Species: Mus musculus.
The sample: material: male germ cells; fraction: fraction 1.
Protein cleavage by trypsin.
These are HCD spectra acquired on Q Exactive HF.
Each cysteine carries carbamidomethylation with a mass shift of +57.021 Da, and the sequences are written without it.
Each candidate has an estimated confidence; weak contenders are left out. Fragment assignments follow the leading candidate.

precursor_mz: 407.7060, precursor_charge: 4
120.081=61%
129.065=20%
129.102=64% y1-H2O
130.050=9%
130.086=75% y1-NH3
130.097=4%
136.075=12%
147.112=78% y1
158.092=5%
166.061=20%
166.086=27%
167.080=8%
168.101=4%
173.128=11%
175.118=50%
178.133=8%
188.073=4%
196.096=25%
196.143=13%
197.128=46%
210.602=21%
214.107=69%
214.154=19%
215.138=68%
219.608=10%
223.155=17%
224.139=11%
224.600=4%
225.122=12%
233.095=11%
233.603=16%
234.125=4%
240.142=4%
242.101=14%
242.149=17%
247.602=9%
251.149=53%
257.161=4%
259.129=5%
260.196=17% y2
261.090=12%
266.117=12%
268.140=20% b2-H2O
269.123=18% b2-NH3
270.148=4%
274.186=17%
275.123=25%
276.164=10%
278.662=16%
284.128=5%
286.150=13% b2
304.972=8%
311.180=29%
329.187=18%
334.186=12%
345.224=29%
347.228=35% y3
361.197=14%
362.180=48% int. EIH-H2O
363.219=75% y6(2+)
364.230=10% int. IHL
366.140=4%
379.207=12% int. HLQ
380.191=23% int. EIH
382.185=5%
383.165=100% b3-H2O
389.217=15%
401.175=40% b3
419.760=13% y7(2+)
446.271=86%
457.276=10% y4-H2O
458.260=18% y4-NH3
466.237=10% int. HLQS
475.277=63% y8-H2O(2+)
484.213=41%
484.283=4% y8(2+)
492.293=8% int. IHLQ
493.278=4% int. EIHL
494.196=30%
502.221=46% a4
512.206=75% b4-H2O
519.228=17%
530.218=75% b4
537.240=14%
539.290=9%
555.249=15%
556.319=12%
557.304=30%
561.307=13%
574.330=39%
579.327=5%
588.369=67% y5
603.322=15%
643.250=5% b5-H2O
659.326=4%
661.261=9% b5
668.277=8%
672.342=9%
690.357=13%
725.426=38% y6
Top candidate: ERDEMEIHLQSLK
How sure: near certain
Calculated mass: 1626.8036 Da | Explained intensity: 45% | Cleavages seen: 10 of 12 | Organism: Mus musculus | Neutral mass: 1626.795 Da | Residues the ladder does not order: E1-R2, L9-Q10